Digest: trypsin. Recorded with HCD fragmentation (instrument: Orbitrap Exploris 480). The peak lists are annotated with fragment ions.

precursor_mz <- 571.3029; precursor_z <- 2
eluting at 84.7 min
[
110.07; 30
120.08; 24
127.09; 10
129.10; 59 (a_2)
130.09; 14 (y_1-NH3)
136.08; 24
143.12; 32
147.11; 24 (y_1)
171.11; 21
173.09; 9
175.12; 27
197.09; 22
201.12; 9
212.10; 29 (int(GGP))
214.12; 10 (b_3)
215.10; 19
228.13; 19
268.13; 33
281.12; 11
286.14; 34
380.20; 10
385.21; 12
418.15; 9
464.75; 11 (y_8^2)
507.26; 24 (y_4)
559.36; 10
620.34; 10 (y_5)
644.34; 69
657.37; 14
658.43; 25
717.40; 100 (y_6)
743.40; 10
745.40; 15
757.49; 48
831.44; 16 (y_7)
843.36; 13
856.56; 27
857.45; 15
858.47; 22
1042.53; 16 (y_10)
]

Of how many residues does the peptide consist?
The peptide has 11 residues.

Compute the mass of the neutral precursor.
In daltons, 1140.591, from (m/z − 1.00728) × 2.

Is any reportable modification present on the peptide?
Yes - carbamidomethylation on C9.

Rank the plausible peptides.
1. VGGPNPLSC(+57.02)LK | 99%

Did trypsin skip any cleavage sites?
The peptide contains none.

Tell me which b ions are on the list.
b3.

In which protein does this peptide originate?
rRNA-processing protein UTP23 homolog (Utp23, Q9CX11), residues 200 to 210.